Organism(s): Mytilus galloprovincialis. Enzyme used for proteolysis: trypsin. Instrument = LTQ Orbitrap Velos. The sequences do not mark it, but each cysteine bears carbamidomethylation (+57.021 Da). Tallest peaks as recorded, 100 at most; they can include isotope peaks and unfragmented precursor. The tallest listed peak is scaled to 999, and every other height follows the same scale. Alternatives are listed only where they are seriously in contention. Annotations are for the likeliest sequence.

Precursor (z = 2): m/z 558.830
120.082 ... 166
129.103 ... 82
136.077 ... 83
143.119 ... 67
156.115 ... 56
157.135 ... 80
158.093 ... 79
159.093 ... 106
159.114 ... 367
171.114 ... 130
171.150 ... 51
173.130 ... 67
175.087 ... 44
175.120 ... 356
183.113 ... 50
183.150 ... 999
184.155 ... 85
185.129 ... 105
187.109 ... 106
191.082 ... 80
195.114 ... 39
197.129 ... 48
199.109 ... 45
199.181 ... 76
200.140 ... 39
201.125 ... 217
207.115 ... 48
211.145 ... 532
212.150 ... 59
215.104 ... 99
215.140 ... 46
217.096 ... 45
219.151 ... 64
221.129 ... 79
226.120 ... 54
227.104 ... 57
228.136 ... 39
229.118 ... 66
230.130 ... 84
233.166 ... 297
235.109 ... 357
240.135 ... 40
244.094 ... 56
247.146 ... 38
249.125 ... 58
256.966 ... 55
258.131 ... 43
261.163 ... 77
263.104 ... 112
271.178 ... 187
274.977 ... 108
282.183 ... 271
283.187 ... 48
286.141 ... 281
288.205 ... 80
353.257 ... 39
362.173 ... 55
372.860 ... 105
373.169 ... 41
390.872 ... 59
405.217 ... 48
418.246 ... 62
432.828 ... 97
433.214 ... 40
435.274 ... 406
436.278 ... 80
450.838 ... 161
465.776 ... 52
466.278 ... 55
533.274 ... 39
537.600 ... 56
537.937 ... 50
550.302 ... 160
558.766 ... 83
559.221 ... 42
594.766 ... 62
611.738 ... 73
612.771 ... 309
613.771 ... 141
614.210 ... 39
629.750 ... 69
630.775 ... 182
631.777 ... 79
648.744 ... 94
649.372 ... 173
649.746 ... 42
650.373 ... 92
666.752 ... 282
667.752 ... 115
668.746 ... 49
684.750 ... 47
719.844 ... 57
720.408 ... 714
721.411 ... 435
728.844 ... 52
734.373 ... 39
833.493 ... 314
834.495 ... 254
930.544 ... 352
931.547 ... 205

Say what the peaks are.
120.082 is immonium F | 158.093 is y1-NH3 | 159.114 is a2 | 175.120 is y1 | 187.109 is b2 | 271.178 is y2-NH3 | 282.183 is int. PLA | 283.187 is int. PLA 13C | 286.141 is int. AVD | 288.205 is y2 | 362.173 is int. VDF | 418.246 is y3-NH3 | 433.214 is int. AVDF | 435.274 is y3 | 436.278 is y3 13C | 465.776 is y8++ | 466.278 is y8++ 13C | 533.274 is y4-NH3 | 550.302 is y4 | 649.372 is y5 | 650.373 is y5 13C | 720.408 is y6 | 721.411 is y6 13C | 833.493 is y7 | 834.495 is y7 13C | 930.544 is y8 | 931.547 is y8 13C

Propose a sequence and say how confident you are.
SVPLAVDFIR, probability 0.99

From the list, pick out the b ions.
b2.